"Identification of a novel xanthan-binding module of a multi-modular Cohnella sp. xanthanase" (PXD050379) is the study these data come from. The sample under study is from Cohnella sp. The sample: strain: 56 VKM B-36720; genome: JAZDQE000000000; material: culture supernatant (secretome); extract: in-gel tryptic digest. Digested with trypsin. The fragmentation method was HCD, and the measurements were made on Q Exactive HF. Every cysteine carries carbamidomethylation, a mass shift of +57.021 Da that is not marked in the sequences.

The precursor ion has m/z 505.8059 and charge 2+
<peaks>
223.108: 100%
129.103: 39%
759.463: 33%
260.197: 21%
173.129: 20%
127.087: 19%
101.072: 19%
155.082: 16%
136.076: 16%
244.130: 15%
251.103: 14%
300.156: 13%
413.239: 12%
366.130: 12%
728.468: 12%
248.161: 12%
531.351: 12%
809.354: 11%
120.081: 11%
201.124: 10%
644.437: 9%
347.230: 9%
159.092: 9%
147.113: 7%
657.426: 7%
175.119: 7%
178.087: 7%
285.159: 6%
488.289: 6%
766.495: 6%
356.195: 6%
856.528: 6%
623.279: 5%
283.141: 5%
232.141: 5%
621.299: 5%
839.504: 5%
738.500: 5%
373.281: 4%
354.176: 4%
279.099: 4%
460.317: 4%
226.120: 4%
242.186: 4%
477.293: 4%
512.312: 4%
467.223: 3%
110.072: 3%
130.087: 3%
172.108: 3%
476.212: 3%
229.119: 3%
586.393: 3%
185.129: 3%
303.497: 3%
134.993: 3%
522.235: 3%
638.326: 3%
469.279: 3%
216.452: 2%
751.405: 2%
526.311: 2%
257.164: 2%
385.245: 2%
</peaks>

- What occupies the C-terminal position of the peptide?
  L/I = leucine or isoleucine.

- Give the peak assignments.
  - 260.197: y2+
- 373.281: y3+
- 586.393: y5+
- 657.426: y6+
- 728.468: y7+
- 856.528: y8+
- 477.293: y9++
- 155.082: b2+
- 283.141: b3+
- 354.176: b4+
- 638.326: b7+
- 751.405: b8+
- 242.186: y2-H2O+
- 839.504: y8-NH3+
- 522.235: b6-NH3+
- 621.299: b7-NH3+
- 127.087: a2+
- 101.072: immonium Q

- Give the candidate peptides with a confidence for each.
  GPQAANVIKI - 0.99

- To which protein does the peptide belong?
  Cold shock domain-containing protein (KB449_35905, A0ABT6TUZ4, Cohnella hashimotonis), residues 56 to 65.

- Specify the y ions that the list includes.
  y2, y3, y5, y6, y7, y8 and y9.